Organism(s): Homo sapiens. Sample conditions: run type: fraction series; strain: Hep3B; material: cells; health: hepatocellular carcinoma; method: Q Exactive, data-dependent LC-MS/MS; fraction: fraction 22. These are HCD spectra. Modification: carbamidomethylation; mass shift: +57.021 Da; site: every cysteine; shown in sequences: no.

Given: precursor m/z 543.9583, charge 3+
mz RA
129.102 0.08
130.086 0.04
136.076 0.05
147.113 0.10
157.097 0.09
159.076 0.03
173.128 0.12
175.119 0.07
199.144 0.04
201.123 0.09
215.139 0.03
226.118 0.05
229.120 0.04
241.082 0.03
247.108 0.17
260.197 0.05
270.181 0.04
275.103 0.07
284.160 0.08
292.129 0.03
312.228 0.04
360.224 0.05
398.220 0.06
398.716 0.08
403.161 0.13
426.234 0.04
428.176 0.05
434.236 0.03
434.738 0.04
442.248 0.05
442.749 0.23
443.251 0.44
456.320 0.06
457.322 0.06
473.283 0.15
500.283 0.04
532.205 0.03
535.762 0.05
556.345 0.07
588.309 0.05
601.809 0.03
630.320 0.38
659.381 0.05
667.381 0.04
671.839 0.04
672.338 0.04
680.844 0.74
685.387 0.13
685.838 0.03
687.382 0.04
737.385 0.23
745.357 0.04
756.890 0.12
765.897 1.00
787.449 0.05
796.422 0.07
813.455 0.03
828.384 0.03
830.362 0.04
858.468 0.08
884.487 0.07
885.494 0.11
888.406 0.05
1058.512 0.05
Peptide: VGLTGTREEVDQVAR (0.99)
Molecular formula: C67H116N22O25 | Theoretical neutral mass: 1628.8482 Da | Error: +3.0 ppm | Share of listed intensity explained: 51% | Backbone bonds with an ion: 9 of 14 | Protein's organism: Homo sapiens | Stretches of unproven order: T6-E9, Q12-A14
Matched peaks: 175.119 [y1]; 473.283 [y4]; 588.309 [y5]; 687.382 [y6]; 601.809 [y10 2+]; 630.320 [y11 2+]; 680.844 [y12 2+]; 737.385 [y13 2+]; 765.897 [y14 2+]; 157.097 [b2]; 270.181 [b3]; 671.839 [y12-H2O 2+]; 756.890 [y14-H2O 2+]; 398.716 [b8-H2O 2+]; 129.102 [a2]; 159.076 [int TG]; 201.123 [int EV-CO]; 215.139 [int LT]; 229.120 [int EV]; 672.338 [y12-H2O 2+ M+1]